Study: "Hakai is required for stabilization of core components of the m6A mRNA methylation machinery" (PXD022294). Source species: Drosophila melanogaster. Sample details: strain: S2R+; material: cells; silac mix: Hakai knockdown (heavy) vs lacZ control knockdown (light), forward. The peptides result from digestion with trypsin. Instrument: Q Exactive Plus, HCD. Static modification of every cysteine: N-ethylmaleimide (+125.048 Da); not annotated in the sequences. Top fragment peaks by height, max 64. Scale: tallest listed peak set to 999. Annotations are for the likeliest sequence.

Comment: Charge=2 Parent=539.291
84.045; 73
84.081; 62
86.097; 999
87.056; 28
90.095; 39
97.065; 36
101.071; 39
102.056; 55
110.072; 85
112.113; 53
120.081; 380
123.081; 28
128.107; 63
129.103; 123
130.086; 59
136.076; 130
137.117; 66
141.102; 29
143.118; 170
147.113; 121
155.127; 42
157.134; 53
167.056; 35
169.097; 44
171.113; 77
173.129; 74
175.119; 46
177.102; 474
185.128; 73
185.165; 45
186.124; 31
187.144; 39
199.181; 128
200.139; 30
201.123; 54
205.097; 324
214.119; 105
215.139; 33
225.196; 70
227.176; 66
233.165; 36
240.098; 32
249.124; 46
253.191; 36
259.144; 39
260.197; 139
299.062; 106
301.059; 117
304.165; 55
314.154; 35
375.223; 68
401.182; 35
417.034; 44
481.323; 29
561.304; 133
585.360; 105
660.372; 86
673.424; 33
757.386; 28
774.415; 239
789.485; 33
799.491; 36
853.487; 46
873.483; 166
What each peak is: 86.10 is imm(L/I), 177.10 is a2, 120.08 is imm(F), 205.10 is b2, 774.42 is y6, 873.48 is y7, 260.20 is y2, 561.30 is y4, 129.10 is y1-H2O, 147.11 is y1, 214.12 is internal VN, 660.37 is y5, 375.22 is y3, 84.08 is imm(K-NH3), 130.09 is y1-NH3, 304.17 is b3, 401.18 is b4-NH3, 186.12 is internal VN-CO, 757.39 is y6-NH3, 87.06 is imm(N)
Sequence: GFVNVWDLK [0.99]
Formula: C52H76N12O13
Monoisotopic mass: 1076.5655 Da
Intensity explained: 59%
Bond coverage: 7 of 8
From protein: Telomerase Cajal body protein 1 homolog (WDR79, Q6NL34)
Position in protein: 451-459
Order not fixed by the main ion series: G1-F2